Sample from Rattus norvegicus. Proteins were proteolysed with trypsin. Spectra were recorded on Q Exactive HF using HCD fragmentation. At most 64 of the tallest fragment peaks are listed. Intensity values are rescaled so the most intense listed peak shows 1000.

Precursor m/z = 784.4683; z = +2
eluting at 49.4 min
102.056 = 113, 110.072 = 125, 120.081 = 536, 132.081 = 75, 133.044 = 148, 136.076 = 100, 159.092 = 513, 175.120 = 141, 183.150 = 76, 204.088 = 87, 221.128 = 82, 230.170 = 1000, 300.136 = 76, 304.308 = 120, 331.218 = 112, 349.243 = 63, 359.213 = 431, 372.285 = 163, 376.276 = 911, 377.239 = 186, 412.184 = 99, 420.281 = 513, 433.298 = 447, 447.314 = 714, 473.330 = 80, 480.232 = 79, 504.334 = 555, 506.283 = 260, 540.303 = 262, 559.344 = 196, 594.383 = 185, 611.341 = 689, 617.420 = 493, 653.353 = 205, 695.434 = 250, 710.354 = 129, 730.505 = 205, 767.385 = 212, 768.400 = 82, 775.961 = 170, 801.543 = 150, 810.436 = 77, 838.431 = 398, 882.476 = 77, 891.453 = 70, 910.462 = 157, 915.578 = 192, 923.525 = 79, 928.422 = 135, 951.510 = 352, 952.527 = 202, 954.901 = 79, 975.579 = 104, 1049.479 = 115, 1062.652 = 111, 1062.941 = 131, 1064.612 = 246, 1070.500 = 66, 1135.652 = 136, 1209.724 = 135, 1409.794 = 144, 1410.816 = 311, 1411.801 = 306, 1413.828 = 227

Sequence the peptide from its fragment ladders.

Precursor m/z 784.4683 at 2+ works out to 1566.922 Da neutral mass.

y series, C-terminal end first, starting from the mass of water plus a proton (19.018):
y1 376.276: +357.258 = K(+229.16)
y2 433.298: +57.022 = G
y3 504.334: +71.036 = A
y4 617.420: +113.086 = L/I
y5 730.505: +113.085 = L/I
y6 801.543: +71.038 = A
y7 915.578: +114.035 = N
y8 1062.652: +147.074 = F
y9 1209.724: +147.072 = F
Beyond the last y ion, up to the whole peptide (MH+): 358.21 = E with the terminal +229.16

Take a proton (1.007) as the start and read the b series from the N-terminus:
b1 359.213: +358.206 = E with the terminal +229.16
b2 506.283: +147.070 = F
b3 653.353: +147.070 = F
b4 767.385: +114.032 = N
b5 838.431: +71.046 = A
b6 951.510: +113.079 = L/I
b7 1064.612: +113.102 = L/I
b8 1135.652: +71.040 = A
Subtract the last b ion from the whole peptide (MH+, less water): 414.27 = possibly G + K(+229.16)

The matched peptide reads [TMT6plex]-EFFNAIIAGK[TMT6plex] and has a calculated mass of 1566.918 Da. Telling L from I takes more than these masses.

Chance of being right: 99%
Explained peaks:
102.056: imm(E)
120.081: imm(F)
230.170: intact tag
331.218: a1
359.213: b1
376.276: y1
433.298: y2
504.334: y3
506.283: b2
617.420: y4
653.353: b3
730.505: y5
767.385: b4
775.961: precursor-NH3 2+
801.543: y6
810.436: a5
838.431: b5
915.578: y7
923.525: a6
951.510: b6
1062.652: y8
1064.612: b7
1135.652: b8
1209.724: y9